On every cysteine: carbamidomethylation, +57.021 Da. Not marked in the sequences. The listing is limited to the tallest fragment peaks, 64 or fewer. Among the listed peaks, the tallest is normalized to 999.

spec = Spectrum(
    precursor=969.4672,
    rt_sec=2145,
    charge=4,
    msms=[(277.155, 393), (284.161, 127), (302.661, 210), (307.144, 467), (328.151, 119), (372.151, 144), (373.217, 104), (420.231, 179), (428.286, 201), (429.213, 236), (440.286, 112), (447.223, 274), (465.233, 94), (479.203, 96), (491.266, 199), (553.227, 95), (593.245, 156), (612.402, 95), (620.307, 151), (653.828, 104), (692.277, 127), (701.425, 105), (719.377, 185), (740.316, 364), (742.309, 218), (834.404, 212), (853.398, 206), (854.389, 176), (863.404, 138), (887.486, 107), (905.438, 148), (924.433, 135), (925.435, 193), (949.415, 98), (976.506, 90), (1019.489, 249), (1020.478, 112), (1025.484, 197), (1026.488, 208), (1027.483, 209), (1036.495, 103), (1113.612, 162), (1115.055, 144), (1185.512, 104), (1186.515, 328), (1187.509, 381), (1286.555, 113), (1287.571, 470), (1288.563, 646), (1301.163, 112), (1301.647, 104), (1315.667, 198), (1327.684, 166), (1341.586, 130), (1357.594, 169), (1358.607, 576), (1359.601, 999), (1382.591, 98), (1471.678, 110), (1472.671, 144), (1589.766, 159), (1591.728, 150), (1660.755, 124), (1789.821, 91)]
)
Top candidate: SSSQYFDCNGKPFKPTLKPTPNFDVNADVEALCK [90%]
Mods: only the fixed ones | Elemental formula: C171H260N44O55S2 | Mass error: +1.4 ppm | Species: Echinococcus multilocularis
Peak annotations: 307.144 y2, 420.231 y3, 491.266 y4, 620.307 y5, 719.377 y6, 834.404 y7, 905.438 y8, 1019.489 y9, 1591.728 y14, 1789.821 y16, 1115.055 y20^2, 1301.163 y23^2, 553.227 b5, 372.151 b4-H2O, 863.404 b15-H2O^2, 440.286 int(KPTL)
Probable second peptide in the scan: YLSTIATCTAIFNCSGR (2+, m/z 967.96): 277.155 b2, 465.233 b4, 479.203 y4, 593.245 y5, 740.316 y6, 853.398 y7, 924.433 y8, 1025.484 y9, 1185.512 y10, 1286.555 y11, 1357.594 y12

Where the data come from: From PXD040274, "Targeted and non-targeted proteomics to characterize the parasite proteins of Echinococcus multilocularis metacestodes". The material is from Echinococcus multilocularis. Sample details: material: metacestode vesicle tissue; method: nanoLC C18, Q Exactive, data-dependent label-free. The protein sample was treated with trypsin for digestion. Peptide fragmentation: HCD.